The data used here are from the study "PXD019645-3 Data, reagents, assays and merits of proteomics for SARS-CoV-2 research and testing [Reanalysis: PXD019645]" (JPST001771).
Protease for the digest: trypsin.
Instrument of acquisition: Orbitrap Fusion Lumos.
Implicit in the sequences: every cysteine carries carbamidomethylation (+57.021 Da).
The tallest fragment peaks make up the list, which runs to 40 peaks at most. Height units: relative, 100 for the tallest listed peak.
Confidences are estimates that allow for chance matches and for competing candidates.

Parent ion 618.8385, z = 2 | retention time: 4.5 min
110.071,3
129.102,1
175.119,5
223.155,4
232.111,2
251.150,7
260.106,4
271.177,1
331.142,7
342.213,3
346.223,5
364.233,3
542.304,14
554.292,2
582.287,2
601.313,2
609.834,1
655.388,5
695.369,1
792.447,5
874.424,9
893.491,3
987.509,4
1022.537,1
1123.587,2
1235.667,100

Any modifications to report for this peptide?
Nope.

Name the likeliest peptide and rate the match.
LTETHLPAQAR [99%]

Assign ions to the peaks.
immonium H 110.071; y1 175.119; y5 542.304; a5 554.292; b5 582.287; precursor-H2O²⁺ 609.834; y6 655.388; b6 695.369; y7 792.447; y8 893.491; y9 1022.537; y10 1123.587

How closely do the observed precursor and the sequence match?
Calculation gives m/z 618.8384, hence an error of +0.2 ppm.